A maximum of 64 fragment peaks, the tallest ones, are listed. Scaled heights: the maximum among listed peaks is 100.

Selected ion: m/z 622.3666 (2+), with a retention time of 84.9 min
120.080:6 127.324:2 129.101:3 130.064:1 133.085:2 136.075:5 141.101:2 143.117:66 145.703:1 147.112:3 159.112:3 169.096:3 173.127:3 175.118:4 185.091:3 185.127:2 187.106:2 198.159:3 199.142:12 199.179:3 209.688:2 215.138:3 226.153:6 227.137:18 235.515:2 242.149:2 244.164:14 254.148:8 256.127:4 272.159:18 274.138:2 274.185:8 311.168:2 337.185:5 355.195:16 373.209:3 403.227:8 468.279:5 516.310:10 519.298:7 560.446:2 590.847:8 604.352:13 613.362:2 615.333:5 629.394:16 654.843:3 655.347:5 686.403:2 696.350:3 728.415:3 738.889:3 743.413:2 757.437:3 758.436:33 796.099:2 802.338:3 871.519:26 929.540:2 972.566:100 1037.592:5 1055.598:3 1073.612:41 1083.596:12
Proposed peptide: (cam)-LTTLELLEVR
ID confidence: 80%
Lower-ranked matches: other 20%
Measured neutral mass: 1242.719 Da
Assignments: 143.117 = a1; 175.118 = y1; 215.138 = internal TL; 244.164 = a2; 254.148 = b2-H2O; 272.159 = b2; 274.185 = y2; 355.195 = b3-H2O; 373.209 = b3; 403.227 = y3; 468.279 = b4-H2O; 516.310 = y4; 613.362 = parent-H2O^2; 615.333 = b5; 629.394 = y5; 728.415 = b6; 758.436 = y6; 871.519 = y7; 972.566 = y8; 1055.598 = y9-H2O; 1073.612 = y9

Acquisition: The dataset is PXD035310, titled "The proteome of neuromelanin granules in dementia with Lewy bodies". The sample under study is from Homo sapiens. Proteins were digested with trypsin. Tandem mass spectra were obtained on Orbitrap Fusion Lumos by means of HCD fragmentation.